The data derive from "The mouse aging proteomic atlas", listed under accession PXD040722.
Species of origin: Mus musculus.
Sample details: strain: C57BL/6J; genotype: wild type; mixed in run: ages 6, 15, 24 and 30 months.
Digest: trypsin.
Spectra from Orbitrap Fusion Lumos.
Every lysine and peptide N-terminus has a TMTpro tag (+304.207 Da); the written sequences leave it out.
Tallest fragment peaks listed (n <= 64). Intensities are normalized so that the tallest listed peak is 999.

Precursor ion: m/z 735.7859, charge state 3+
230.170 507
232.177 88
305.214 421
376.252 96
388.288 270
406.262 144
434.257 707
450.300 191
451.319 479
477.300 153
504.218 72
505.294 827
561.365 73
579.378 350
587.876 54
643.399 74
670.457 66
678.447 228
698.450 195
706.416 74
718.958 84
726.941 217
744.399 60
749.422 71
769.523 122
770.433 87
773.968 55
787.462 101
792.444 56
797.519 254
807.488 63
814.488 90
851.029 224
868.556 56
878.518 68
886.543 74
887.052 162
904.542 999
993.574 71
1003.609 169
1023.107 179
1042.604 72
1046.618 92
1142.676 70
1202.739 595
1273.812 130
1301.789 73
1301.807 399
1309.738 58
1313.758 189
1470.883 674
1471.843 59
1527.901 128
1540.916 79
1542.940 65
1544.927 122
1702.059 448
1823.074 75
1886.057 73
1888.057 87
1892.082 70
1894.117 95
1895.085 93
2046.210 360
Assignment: EAPPAKVPEVQK (99%)
Molecular formula: C82[13C]21H172N18[15N]6O27 | Calculated monoisotopic mass: 2204.3350 Da | Precursor error: +0.4 ppm | Matched intensity: 54% | Taxon: Mus musculus | Observed mass: 2204.336 Da | Order not fixed by the main ion series: P3-A5
Explained peaks: 305.214 is whole tag; 406.262 is a1; 434.257 is b1; 451.319 is y1; 477.300 is a2; 505.294 is b2; 561.365 is y2-H2O; 579.378 is y2; 678.447 is y3; 698.450 is internal PPAK; 770.433 is b5; 797.519 is internal PPAKV; 807.488 is y4; 851.029 is y10(2+); 886.543 is y11(2+); 904.542 is y5; 1003.609 is y6; 1202.739 is b6; 1273.812 is a7; 1301.807 is b7; 1527.901 is b9